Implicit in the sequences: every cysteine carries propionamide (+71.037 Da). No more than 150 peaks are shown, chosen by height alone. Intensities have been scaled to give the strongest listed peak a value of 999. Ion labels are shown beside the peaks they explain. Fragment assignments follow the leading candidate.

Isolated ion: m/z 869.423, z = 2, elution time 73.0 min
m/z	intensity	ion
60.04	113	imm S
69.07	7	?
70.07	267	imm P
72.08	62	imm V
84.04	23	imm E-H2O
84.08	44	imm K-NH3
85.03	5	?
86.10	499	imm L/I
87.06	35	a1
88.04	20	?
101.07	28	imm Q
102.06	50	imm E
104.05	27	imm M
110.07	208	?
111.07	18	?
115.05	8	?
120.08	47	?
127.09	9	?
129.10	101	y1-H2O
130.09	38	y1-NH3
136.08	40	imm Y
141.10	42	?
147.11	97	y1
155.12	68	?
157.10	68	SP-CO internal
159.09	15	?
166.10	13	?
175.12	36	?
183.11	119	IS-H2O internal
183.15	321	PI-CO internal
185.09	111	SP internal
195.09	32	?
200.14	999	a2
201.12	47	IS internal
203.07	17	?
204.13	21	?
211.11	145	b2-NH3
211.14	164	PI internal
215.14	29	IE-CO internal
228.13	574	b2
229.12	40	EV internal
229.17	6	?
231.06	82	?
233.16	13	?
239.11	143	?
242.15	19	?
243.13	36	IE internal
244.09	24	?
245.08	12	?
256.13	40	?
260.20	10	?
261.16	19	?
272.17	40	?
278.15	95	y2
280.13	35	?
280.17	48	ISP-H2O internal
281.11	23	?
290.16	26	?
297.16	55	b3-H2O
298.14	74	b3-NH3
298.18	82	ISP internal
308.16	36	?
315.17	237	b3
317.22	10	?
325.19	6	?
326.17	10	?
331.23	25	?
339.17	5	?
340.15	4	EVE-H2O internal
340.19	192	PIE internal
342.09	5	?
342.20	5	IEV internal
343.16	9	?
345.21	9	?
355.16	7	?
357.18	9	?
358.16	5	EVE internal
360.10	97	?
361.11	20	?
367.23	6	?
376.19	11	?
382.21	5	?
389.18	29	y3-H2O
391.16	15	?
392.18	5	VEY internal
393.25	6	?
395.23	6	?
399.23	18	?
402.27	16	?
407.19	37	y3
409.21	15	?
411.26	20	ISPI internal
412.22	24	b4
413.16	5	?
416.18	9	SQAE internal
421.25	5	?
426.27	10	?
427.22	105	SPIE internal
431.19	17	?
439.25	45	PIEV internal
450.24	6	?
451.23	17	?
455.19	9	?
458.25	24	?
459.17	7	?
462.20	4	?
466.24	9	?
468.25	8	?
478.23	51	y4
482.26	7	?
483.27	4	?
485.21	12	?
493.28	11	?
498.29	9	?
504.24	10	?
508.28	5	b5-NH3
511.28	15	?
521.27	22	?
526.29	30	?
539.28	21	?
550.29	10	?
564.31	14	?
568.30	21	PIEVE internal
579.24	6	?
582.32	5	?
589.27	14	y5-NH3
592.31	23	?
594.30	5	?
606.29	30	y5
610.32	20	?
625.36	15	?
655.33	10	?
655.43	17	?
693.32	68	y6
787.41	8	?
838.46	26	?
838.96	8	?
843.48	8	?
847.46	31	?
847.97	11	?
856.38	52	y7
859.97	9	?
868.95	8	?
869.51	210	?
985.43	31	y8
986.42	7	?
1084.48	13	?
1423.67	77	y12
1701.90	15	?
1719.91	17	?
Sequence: NISPIEVEYSQAEMK - confident
Modifications: none; Matched intensity: 72%; Observed mass: 1736.831 Da; Order not shown by the fragments: N1-I2, I5-V7

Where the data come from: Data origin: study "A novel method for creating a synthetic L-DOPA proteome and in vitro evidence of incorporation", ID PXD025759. Biological source: Homo sapiens. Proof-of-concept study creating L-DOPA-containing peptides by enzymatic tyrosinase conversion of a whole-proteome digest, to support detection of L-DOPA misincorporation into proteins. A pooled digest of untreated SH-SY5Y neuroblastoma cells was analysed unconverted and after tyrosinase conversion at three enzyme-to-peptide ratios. Experimental condition: strain: SH-SY5Y; material: cell lysate tryptic digest (pooled, untreated cells); treatment: none (unconverted control digest); dose: none. The peptides come from proteins digested with trypsin. Tandem mass spectra were obtained on Q Exactive.